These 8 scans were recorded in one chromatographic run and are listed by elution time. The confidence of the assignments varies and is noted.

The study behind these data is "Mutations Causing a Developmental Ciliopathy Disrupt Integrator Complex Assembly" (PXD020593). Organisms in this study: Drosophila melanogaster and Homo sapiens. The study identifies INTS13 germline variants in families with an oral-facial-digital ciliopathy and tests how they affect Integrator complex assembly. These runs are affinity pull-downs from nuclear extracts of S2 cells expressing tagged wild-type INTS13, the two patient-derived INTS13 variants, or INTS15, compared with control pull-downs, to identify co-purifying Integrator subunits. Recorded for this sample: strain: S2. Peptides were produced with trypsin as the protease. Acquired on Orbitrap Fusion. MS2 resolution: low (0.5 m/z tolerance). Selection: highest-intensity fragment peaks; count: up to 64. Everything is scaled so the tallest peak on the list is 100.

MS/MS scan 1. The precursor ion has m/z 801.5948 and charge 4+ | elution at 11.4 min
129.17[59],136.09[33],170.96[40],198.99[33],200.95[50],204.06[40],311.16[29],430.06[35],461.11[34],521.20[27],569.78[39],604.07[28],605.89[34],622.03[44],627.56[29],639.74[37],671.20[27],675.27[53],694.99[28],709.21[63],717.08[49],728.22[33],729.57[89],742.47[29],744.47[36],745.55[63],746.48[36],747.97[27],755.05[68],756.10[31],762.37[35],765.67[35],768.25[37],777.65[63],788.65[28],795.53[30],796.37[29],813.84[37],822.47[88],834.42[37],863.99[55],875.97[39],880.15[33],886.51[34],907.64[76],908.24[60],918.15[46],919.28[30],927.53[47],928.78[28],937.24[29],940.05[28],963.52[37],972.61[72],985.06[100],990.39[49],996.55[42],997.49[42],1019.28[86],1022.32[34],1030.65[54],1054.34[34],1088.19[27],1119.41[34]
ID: LSQC[Carbamidomethyl]KEEDDEDEGDRTQLGGGSSSTGESTK with an M+1 precursor
Assignment confidence: 99%
Other possibilities: none close
Elemental formula: C123H200N38O60S | Theoretical neutral mass: 3201.3488 Da | Intensity explained: 28% | Species: Drosophila melanogaster | Measured neutral mass: 3202.350 Da (M+1 peak) | Order not shown by the fragments: Q3-D8, D9-E10, E12-G13, D14-L18, G21-S23, G26-K30
Interpreted peaks:
521.20	y5
622.03	y6 +T
709.21	y7 +S
940.05	y10 +GSS
997.49	y11 +G
1054.34	y12 +G
834.42	y17++
927.53	y19++ +EG
985.06	y20++ +D
1030.65	y29+++
200.95	b2 +LS
990.39	b8
675.27	b11++ +DED
717.08	b18+++
604.07	y6-H2O
311.16	b3-H2O
1088.19	b9-NH3

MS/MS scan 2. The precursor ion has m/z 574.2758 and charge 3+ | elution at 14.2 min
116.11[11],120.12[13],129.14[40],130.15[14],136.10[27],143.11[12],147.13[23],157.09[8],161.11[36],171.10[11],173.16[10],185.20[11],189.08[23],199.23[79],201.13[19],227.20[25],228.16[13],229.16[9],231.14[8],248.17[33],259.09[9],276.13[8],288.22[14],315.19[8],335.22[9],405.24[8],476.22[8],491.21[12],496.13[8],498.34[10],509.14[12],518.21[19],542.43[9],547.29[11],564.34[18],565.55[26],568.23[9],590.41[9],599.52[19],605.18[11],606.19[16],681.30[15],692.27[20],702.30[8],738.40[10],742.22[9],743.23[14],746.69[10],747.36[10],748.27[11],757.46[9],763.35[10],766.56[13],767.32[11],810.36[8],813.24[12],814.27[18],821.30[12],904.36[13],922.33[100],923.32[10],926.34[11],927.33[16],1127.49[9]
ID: TSGNYATVIAHN[Deamidated]QDTK
Assignment confidence: 95%
Other possibilities: none close
Elemental formula: C72H113N21O28 | Theoretical neutral mass: 1719.8064 Da | Precursor mass error: -0.5 ppm | Intensity explained: 34% | Measured neutral mass: 1719.806 Da | Order not shown by the fragments: Y5-A6, T7-V8, Q13-D14
Interpreted peaks:
147.13	y1 +K
248.17	y2 +T
491.21	y4 +QD
606.19	y5 +N[Deamidated]
743.23	y6 +H
814.27	y7 +A
927.33	y8 +I
1127.49	y10 +TV
564.34	y10++
681.30	y12++ +YA
738.40	y13++ +N
810.36	y15++ +SG
189.08	b2 +TS
129.14	y1-H2O
231.14	y2-NH3
171.10	b2-H2O
161.11	a2
568.23	parent-H2O+++
136.10	immonium Y

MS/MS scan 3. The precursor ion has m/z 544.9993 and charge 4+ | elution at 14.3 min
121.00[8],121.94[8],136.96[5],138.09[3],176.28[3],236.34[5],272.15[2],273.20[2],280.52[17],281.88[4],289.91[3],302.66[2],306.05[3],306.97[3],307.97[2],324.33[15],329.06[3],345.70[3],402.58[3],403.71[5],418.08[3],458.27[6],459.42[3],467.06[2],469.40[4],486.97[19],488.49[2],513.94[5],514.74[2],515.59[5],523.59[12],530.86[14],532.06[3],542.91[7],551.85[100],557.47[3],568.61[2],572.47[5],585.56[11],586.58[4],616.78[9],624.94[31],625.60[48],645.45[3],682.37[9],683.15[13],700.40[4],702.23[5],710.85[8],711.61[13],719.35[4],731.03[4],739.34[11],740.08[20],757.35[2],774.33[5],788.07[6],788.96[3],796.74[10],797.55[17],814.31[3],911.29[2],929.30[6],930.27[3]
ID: AN[Deamidated]HYVNGGDFGNREDQINR
Assignment confidence: 85%
Other possibilities: ANHYVN[Deamidated]GGDFGNREDQINR [5%]
The peaks do not settle the modification site.
Elemental formula: C90H133N31O33 | Theoretical neutral mass: 2175.9682 Da | Precursor mass error: -0.1 ppm | Intensity explained: 21% | Species: Drosophila melanogaster | Measured neutral mass: 2175.968 Da | Order not shown by the fragments: A1-Y4, N6-G7, F10-R13, E14-R19
Interpreted peaks, taking the likeliest candidate:
774.33	y6
624.94	y10++
682.37	y11++ +D
710.85	y12++ +G
796.74	y14++ +NG
486.97	b4
814.31	b8
929.30	b9 +D
306.05	b3-H2O
683.15	b6-NH3
739.34	y13++ or b7-H2O

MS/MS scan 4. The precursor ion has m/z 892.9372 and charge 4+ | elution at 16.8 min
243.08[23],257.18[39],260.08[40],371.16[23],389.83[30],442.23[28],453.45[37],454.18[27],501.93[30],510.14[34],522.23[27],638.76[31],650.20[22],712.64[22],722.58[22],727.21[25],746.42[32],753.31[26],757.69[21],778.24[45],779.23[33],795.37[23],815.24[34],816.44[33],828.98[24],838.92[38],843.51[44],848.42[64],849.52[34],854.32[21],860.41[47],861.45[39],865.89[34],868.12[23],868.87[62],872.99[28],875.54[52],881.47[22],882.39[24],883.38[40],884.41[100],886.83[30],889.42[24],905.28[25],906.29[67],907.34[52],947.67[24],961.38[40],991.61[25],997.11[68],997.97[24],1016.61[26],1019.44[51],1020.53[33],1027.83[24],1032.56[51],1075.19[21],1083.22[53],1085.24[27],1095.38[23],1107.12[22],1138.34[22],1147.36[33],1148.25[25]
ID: HQQQQQQLQQQTAALLGQHEQHVTNYAM[Oxidation]HK with an M+1 precursor
Assignment confidence: 90%
Other possibilities: none close
Elemental formula: C150H235N51O49S | Theoretical neutral mass: 3566.7185 Da | Intensity explained: 32% | Species: Drosophila melanogaster | Measured neutral mass: 3567.720 Da (M+1 peak) | Order not shown by the fragments: H1-Q4, G17-Y26, A27-K30
Interpreted peaks:
501.93	y4
848.42	y14++
905.28	y15++ +L
961.38	y16++ +L
997.11	y17++ +A
1032.56	y18++ +A
1083.22	y19++ +T
722.58	y19+++
522.23	b4
650.20	b5 +Q
778.24	b6 +Q
389.83	b6++
906.29	b7 +Q
1019.44	b8 +L
510.14	b8++
1147.36	b9 or y20++
1020.53	b8 isotope

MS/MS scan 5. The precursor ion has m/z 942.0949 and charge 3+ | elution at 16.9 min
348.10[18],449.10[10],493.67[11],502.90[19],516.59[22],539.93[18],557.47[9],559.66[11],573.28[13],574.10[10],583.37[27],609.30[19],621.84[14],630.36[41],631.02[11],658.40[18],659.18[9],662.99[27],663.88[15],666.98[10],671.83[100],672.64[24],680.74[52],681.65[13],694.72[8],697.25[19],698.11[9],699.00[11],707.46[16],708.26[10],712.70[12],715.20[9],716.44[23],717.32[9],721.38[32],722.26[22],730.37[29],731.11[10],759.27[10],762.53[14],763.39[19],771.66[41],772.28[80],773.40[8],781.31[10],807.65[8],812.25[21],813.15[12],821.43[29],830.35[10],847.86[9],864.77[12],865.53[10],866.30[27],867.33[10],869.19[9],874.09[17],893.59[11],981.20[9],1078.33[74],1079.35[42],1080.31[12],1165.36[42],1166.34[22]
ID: NNHHGHN[Deamidated]GYLNTVTVSPDGSLC[Carbamidomethyl]TSGGK
Assignment confidence: 75%
Other possibilities: NN[Deamidated]HHGHNGYLNTVTVSPDGSLC[Carbamidomethyl]TSGGK [10%]; N[Deamidated]NHHGHNGYLNTVTVSPDGSLC[Carbamidomethyl]TSGGK [5%]
The peaks do not settle the modification site.
Species: Drosophila melanogaster | Measured neutral mass: 2823.263 Da
Interpreted peaks, taking the likeliest candidate:
348.10	y4
449.10	y5 +T
722.26	y7 +LC[Carbamidomethyl]
866.30	y9 +GS
1078.33	y11 +PD
1165.36	y12 +S
697.25	b6
812.25	b7 +N[Deamidated]
869.19	b8 +G
516.59	b9++ +Y
573.28	b10++ +L
630.36	b11++ +N
680.74	b12++ +T
730.37	b13++ +V
781.31	b14++ +T
830.35	b15++ +V
874.09	b16++ +S
721.38	b13-H2O++
821.43	b15-H2O++
772.28	b14-H2O++ or b14-NH3++
698.11	b6 isotope
813.15	b7 isotope
867.33	y9 isotope
1079.35	y11 isotope
1166.34	y12 isotope

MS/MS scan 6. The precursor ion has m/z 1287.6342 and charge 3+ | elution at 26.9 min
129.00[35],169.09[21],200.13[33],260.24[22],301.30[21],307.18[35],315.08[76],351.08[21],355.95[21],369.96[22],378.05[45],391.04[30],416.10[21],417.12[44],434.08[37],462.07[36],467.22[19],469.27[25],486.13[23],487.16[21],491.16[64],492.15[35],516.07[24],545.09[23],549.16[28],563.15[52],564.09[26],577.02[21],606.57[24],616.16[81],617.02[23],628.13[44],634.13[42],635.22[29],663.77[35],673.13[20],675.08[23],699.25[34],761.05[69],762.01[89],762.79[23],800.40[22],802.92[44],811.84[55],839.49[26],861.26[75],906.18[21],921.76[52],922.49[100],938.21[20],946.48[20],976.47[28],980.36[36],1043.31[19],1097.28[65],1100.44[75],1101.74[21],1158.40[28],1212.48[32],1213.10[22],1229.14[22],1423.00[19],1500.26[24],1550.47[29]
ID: GAADFTAQVIVLNHPGQIAN[Deamidated]GYTPVLDC[Carbamidomethyl]HTAHIAC[Carbamidomethyl]K
Assignment confidence: 80%
Other possibilities: GAADFTAQVIVLN[Deamidated]HPGQIANGYTPVLDC[Carbamidomethyl]HTAHIAC[Carbamidomethyl]K [5%]
The peaks do not settle the modification site.
Measured neutral mass: 3859.881 Da
Interpreted peaks, taking the likeliest candidate:
307.18	y2 +C[Carbamidomethyl]K
378.05	y3 +A
491.16	y4 +I
628.13	y5 +H
699.25	y6 +A
800.40	y7 +T
469.27	y8++ +H
1097.28	y9 +C[Carbamidomethyl]
549.16	y9++
606.57	y10++ +D
811.84	y14++
921.76	y16++ +GY
1550.47	y28++
1100.44	y30+++ +AQ
315.08	b4
462.07	b5 +F
563.15	b6 +T
634.13	b7 +A
861.26	b9 +QV
545.09	b6-H2O
616.16	b7-H2O
129.00	b2 or y1-H2O
1212.48	y10 or y22++
564.09	b6 isotope
617.02	b7-H2O isotope

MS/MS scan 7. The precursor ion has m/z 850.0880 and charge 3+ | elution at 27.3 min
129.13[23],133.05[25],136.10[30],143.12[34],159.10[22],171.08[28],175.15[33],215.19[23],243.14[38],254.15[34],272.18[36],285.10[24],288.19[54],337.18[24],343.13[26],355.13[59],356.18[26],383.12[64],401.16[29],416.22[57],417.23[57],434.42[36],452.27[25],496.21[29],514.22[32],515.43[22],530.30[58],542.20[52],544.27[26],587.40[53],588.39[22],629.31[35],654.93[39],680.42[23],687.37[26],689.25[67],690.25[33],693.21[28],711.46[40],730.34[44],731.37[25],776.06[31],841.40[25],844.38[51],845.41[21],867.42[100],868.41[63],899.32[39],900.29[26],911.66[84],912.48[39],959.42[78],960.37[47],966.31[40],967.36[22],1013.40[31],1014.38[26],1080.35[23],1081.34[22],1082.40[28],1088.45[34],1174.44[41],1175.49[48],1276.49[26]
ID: AVYAHFPINC[Carbamidomethyl]VTSEN[Deamidated]NTVIEIR
Assignment confidence: 50%
Other possibilities: AVYAHFPINC[Carbamidomethyl]VTSENN[Deamidated]TVIEIR [45%]
The peaks do not settle the modification site.
Species: Drosophila melanogaster | Measured neutral mass: 2547.242 Da
Interpreted peaks, taking the likeliest candidate:
175.15	y1 +R
288.19	y2 +I
530.30	y4 +IE
629.31	y5 +V
730.34	y6 +T
844.38	y7 +N
959.42	y8 +N[Deamidated]
1088.45	y9 +E
1175.49	y10 +S
1276.49	y11 +T
171.08	b2 +AV
542.20	b5 +YAH
689.25	b6 +F
899.32	b8 +PI
1013.40	b9 +N
587.40	b10++ +C[Carbamidomethyl]
687.37	b12++ +VT
143.12	a2
136.10	immonium Y
690.25	b6 isotope
731.37	y6 isotope
845.41	y7 isotope
900.29	b8 isotope

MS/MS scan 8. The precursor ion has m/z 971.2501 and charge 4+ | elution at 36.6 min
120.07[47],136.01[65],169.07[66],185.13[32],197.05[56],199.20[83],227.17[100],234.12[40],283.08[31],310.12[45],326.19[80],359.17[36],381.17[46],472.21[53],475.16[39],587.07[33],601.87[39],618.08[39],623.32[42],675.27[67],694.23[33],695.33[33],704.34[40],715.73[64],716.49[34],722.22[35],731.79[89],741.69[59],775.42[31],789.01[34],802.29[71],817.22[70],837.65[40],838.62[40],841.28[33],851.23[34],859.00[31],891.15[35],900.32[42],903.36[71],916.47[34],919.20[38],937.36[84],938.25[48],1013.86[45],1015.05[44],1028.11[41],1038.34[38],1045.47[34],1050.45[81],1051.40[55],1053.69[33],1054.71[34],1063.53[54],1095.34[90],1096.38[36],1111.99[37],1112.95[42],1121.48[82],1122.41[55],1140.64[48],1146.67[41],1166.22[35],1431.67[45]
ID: LLVVTDPNTDHQPIMEASYVNIPVIAFTNTDSPLR with an M+1 precursor
Assignment confidence: 75%
Other possibilities: LLVVTDPN[Deamidated]TDHQPIMEASYVNIPVIAFTNTDSPLR [5%]
Either deamidation, or the instrument picked a heavier isotope.
Measured neutral mass: 3880.971 Da (M+1 peak)
Interpreted peaks, taking the likeliest candidate:
472.21	y4
802.29	y7 +NTD
903.36	y8 +T
1050.45	y9 +F
1121.48	y10 +A
227.17	b2 +LL
326.19	b3 +V
1112.95	b20++
623.32	b6-H2O
199.20	a2
120.07	immonium F
136.01	immonium Y
1051.40	y9 isotope
1122.41	y10 isotope